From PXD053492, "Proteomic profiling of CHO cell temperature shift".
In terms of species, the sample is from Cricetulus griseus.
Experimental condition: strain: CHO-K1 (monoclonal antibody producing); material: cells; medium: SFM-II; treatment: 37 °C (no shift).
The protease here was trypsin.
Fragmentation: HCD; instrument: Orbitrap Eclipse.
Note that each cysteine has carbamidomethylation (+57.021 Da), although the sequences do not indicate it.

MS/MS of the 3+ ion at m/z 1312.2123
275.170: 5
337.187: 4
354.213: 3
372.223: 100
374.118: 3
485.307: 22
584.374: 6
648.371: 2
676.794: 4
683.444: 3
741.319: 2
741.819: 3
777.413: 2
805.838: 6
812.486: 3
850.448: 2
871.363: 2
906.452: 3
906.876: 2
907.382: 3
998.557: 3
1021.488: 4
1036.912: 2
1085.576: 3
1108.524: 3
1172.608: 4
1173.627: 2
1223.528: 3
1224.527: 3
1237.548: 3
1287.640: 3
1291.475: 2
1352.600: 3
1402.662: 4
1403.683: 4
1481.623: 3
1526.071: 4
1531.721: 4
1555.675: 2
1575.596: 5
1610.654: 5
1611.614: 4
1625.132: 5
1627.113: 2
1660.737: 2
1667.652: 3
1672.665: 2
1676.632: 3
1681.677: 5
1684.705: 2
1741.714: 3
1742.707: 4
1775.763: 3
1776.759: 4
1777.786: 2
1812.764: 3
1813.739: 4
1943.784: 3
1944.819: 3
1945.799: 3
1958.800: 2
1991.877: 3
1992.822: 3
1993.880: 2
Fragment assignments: 275.170 y2+ | 354.213 y3-H2O+ | 372.223 y3+ | 374.118 internal EED | 485.307 y4+ | 584.374 y5+ | 648.371 internal PPPKEV | 683.444 y6+ | 812.486 y7+ | 850.448 b8+ | 906.876 b16++ | 907.382 b16++ iso1 | 998.557 y9+ | 1085.576 y10+ | 1108.524 b10+ | 1172.608 y11+ | 1287.640 y12+ | 1402.662 y13+ | 1531.721 y14+ | 1660.737 y15+ | 1775.763 y16+ | 1776.759 y16+ iso1 | 1812.764 b16+ | 1943.784 b17+ | 1991.877 y18+
Putative peptide: MAPPPKEVEEDSEDEEMSEDEEDDSSGEEVVIPQK
Conf.: secure, 98%
Monoisotopic mass: 3933.6303 Da | Mass error: -3.9 ppm | Bond coverage: 18 of 34 | Source protein: Nucleolin (Ncl, A0A8C2QPD9) | Location: 17-51 | Measured neutral mass: 3933.615 Da | Order not shown by the fragments: M1-V8, D11-E16, S18-E19, G27-E28, Q34-K35